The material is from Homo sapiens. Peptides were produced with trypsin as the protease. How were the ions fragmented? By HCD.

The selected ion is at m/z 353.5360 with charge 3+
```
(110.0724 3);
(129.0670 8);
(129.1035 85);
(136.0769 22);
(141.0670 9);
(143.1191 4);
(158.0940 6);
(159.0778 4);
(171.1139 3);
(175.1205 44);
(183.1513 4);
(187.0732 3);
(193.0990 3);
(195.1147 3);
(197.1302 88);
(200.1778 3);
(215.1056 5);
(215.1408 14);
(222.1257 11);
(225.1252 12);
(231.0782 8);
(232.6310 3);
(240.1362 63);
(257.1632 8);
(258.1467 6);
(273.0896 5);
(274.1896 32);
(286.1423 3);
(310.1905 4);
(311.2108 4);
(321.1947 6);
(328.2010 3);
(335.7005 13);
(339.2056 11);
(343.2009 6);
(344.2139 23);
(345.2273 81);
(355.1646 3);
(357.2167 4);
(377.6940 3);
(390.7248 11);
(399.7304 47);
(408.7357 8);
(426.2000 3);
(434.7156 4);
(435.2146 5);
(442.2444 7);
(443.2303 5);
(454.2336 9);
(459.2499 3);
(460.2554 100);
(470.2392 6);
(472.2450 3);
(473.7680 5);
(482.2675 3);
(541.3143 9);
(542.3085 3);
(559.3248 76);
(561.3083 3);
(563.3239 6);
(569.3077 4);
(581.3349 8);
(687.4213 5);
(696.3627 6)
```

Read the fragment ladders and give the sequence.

Neutral precursor mass: 1057.586 Da, from m/z 353.5360 at charge 3+.

y series, C-terminal residue first, counted from water plus a proton (19.018):
y1 175.1205: +156.1027 = R
y2 274.1896: +99.0691 = V
y3 345.2273: +71.0377 = A
y4 460.2554: +115.0281 = D
y5 559.3248: +99.0694 = V
y6 687.4213: +128.0965 = K
From the last y ion to the intact peptide (MH+): 371.17 = an unassigned stretch

What the steps support is [gap 371.17]KVDAVR; they leave the rest open.

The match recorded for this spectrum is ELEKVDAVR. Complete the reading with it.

The gap of 371.17 is ELE, calculated 371.169.
Whole peptide: calculated 1057.577 Da, measured 1057.586.

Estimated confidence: 99%
Fragment annotation: y1 +R at 175.1205, y2 +V at 274.1896, y3 +A at 345.2273, y4 +D at 460.2554, y5 +V at 559.3248, y6 +K at 687.4213, y6 2+ at 344.2139, y7 2+ +E at 408.7357, y1-NH3 at 158.0940, y2-NH3 at 257.1632, y3-NH3 at 328.2010, y4-H2O at 442.2444, y4-NH3 at 443.2303, y5-H2O at 541.3143, y6-NH3 2+ at 335.7005, y7-H2O 2+ at 399.7304, b2-H2O at 225.1252, b4-H2O at 482.2675, b5-H2O at 581.3349, b6-H2O at 696.3627, a2 at 215.1408, int AV-CO at 143.1191, int DA-CO at 159.0778, int AV at 171.1139, int DA at 187.0732, int VD at 215.1056, int EK-H2O at 240.1362, int EK at 258.1467, int VDA at 286.1423, int EKV-H2O at 339.2056, int KVD at 343.2009, int EKV at 357.2167, int EKVD at 472.2450